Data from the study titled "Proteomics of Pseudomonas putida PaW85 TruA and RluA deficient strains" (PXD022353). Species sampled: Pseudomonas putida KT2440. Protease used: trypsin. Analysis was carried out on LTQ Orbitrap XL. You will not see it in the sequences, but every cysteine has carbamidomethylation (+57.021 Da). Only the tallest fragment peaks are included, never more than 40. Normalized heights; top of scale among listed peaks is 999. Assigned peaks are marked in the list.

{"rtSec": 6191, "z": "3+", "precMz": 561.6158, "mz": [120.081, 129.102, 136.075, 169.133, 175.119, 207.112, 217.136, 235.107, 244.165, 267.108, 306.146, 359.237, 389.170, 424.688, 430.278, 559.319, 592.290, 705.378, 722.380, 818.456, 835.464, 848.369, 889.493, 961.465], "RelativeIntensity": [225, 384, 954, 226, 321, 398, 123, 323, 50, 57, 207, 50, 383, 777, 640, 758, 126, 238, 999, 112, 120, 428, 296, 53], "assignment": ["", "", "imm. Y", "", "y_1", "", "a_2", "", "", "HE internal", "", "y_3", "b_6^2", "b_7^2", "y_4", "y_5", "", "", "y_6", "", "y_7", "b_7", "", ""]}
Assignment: LMHEHEAIYEAIAR (high)
Modifications: none
Precursor mass error: +0.6 ppm
Species: Pseudomonas putida
Measured neutral mass: 1681.826 Da